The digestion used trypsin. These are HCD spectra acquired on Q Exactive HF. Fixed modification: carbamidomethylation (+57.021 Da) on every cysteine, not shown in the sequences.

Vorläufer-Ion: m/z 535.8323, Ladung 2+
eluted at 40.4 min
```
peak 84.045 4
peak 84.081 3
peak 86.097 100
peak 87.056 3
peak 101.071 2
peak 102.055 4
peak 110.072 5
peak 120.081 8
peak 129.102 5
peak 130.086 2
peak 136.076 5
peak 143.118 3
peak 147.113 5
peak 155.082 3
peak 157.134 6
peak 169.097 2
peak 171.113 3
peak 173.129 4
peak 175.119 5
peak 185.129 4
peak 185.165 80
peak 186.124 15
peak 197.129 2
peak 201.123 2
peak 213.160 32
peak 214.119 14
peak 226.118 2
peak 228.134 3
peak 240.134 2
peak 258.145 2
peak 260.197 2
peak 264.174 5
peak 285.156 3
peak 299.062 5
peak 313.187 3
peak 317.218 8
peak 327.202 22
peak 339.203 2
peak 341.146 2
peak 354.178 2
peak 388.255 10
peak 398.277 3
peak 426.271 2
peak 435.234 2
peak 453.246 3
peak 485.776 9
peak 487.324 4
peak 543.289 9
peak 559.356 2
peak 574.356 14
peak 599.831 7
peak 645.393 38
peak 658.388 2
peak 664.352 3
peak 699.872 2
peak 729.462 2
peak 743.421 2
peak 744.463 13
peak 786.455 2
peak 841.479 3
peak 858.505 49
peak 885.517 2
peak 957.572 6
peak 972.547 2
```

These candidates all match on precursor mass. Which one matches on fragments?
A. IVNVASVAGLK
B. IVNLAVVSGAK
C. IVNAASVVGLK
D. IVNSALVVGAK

(A)
Counting the matched b and y ions gives 13 for A, 6 for B, 8 for C and 6 for D.

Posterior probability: 99%
Annotated peaks: {"86.10": "imm. L/I", "185.17": "a(2)", "858.51": "y(9)", "645.39": "y(7)", "213.16": "b(2)", "327.20": "b(3)", "186.12": "int(VN-CO)", "214.12": "int(VN)", "574.36": "y(6)", "744.46": "y(8)", "388.26": "y(4)", "317.22": "y(3)", "957.57": "y(10)", "129.10": "y(1)-H2O", "147.11": "y(1)", "487.32": "y(5)", "398.28": "a(4)", "841.48": "y(9)-NH3", "87.06": "imm. N", "171.11": "int(VA)", "285.16": "int(NVA)", "84.08": "imm. K-NH3", "143.12": "int(VA-CO)", "313.19": "int(VNV)", "228.13": "int(VAG)", "426.27": "b(4)", "258.15": "int(VAS)", "130.09": "y(1)-NH3", "240.13": "int(VAS-H2O)", "260.20": "y(2)"}